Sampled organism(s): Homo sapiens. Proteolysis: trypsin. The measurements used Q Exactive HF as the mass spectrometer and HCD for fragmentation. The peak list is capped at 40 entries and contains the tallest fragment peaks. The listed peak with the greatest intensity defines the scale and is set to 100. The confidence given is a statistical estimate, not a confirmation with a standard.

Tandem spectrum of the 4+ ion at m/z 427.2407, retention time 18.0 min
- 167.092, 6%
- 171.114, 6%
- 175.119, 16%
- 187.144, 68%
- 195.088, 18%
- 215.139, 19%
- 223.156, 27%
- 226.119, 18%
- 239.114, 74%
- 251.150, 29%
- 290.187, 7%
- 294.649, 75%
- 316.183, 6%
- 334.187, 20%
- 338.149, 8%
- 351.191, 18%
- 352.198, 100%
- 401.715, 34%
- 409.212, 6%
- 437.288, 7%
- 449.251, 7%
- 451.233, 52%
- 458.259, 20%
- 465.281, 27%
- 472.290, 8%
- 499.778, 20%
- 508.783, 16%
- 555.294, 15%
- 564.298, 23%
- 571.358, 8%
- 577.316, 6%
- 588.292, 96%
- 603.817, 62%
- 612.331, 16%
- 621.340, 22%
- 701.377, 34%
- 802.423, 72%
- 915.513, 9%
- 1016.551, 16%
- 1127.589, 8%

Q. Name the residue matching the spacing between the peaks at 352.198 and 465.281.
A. The gap is 113.083, which matches leucine or isoleucine (L/I), residue mass 113.084.

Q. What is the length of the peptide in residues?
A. Its length is 14 residues.

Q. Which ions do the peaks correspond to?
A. 352.198: b3, 588.292: y4, 294.649: y4^2, 239.114: internal TH, 802.423: y6, 187.144: a2, 451.233: y3, 401.715: y6^2, 701.377: y5, 251.150: internal HL, 465.281: b4, 223.156: internal HL-CO, 564.298: y9-NH3^2, 621.340: y10^2, 458.259: y7^2, 499.778: y8-H2O^2, 334.187: b3-H2O, 215.139: b2, 351.191: y5^2, 226.119: y3^2, 1016.551: y8, 508.783: y8^2, 612.331: y10-H2O^2, 175.119: y1, 915.513: y7, 1127.589: y9-NH3, 338.149: y2, 449.251: y7-H2O^2, 437.288: a4

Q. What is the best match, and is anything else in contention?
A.
1. LTHLPQTLTIHLM(diox)R | fairly confident, 90%

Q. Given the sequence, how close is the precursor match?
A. Against the calculated m/z of 427.2409, the error is -0.5 ppm.

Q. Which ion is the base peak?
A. The peak at m/z 352.198 belongs to b3, i.e. the first 3 residues (LTH), charge 1+.

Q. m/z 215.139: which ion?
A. m/z 215.139 is due to b2, that is, the first 2 residues (LT), charge 1+.